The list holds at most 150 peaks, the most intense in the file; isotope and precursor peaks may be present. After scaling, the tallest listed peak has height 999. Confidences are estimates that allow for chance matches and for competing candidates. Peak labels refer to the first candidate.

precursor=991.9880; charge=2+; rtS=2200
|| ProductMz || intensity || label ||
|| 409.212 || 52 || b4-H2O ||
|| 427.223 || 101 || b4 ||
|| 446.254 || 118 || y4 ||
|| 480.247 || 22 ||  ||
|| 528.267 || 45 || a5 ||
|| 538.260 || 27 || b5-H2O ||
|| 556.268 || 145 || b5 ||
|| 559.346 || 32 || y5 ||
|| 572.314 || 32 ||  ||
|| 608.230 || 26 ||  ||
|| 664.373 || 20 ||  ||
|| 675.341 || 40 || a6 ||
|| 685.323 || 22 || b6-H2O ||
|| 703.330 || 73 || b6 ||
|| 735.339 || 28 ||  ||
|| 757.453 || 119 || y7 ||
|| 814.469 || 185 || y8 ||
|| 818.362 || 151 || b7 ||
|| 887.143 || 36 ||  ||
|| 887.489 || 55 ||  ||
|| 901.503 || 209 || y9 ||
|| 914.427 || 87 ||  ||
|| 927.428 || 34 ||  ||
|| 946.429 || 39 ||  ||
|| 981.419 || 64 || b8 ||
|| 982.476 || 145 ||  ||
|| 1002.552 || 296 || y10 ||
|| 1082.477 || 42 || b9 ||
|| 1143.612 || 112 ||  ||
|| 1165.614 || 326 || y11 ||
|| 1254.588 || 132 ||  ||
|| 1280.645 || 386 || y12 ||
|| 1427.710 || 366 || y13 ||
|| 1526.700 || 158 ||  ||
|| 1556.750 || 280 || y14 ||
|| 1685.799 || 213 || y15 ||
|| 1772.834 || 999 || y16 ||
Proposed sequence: PISEEFDYTSGPTIEVAK (near certain, 99%)
Mass error: +4.7 ppm | Explained intensity: 82% | Bond coverage: 12 of 17 | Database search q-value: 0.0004 | Precursor neutral mass: 1981.961 Da

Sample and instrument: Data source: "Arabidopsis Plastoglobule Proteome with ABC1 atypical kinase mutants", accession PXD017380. The biological material was derived from Arabidopsis thaliana. Sample details: strain: Col-0; time: 2.5 weeks growth; medium: soil, 16 hour photoperiod. Proteins were digested with trypsin. What were the spectra measured on? Q Exactive.